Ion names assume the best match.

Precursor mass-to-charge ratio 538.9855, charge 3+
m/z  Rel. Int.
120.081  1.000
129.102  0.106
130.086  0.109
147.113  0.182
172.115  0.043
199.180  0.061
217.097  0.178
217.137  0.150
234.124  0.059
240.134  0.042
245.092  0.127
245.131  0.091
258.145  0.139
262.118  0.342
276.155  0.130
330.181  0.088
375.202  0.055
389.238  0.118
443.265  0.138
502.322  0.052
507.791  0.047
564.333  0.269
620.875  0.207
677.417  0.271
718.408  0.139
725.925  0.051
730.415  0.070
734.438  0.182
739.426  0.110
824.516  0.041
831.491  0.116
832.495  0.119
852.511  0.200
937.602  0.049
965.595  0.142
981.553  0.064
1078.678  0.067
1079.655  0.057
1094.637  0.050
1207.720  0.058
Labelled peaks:
147.113	y1 +K
276.155	y2 +E
389.238	y3 +L
502.322	y4 +I
730.415	y6 +PM
507.791	y8^2+ +RQ
564.333	y9^2+ +L
620.875	y10^2+ +I
677.417	y11^2+ +L
734.438	y12^2+ +N
262.118	b2 +FN
375.202	b3 +L
443.265	b7^2+
129.102	y1-18
130.086	y1-17
258.145	y2-18
245.092	b2-17
234.124	a2
217.137	MI-28 internal
245.131	MI internal
120.081	immonium F
Candidate: FNLILRQPMILEK (99%)
PTMs: none; Chemical formula: C75H127N19O18S; Mass error: +1.2 ppm; Cleavages seen: 10 of 12; Protein match: Elongation factor Tu, mitochondrial (TUFM, P49411); Residues whose order the peaks leave open: R6-Q7, P8-M9

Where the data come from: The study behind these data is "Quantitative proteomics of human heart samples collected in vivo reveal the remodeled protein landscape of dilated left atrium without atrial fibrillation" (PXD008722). Species: Homo sapiens. Sample conditions: material: right atrium biopsy; clinical group: mitral valve regurgitation; fraction: 6. The sample was digested using trypsin. Spectra were recorded on Q Exactive using HCD fragmentation.